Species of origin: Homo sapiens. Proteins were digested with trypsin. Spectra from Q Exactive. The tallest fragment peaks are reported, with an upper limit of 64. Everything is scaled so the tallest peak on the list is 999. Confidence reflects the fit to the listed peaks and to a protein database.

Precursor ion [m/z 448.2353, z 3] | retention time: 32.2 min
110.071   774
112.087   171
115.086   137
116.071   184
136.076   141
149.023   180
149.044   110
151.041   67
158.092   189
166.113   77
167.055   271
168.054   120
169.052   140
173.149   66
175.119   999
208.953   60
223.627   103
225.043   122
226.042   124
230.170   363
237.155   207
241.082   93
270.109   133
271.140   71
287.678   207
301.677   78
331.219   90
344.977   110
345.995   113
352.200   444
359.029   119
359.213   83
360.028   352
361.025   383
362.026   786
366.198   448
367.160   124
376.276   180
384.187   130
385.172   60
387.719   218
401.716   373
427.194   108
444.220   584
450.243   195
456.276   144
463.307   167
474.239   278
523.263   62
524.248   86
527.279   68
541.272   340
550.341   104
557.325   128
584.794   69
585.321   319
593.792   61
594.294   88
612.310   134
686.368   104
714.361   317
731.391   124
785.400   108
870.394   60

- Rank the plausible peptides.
  [TMT6plex]-SREEAPPGDR
Certainty: confident

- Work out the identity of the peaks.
  m/z 175.12: y1+
m/z 444.22: y4+
m/z 541.27: y5+
m/z 271.14: y5++
m/z 612.31: y6+
m/z 870.39: y8+
m/z 237.16: b2++
m/z 301.68: b3++
m/z 731.39: b4+
m/z 366.20: b4++
m/z 401.72: b5++
m/z 450.24: b6++
m/z 527.28: b8++
m/z 584.79: b9++
m/z 158.09: y1-NH3+
m/z 427.19: y4-NH3+
m/z 523.26: y5-H2O+
m/z 524.25: y5-NH3+
m/z 594.29: y6-H2O+
m/z 456.28: b2-NH3+
m/z 585.32: b3-NH3+
m/z 714.36: b4-NH3+
m/z 785.40: b5-NH3+
m/z 270.11: PGD internal
m/z 367.16: PPGD internal
m/z 112.09: imm. R-NH3
m/z 230.17: whole tag

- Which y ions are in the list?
  y1, y4, y5, y6 and y8.

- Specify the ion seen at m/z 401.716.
  m/z 401.716 is assigned as b5++, that is, the first 5 residues (SREEA), charge 2+.

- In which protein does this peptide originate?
  NAD-dependent protein deacetylase sirtuin-7 (SIRT7, Q9NRC8), residues 363 to 372.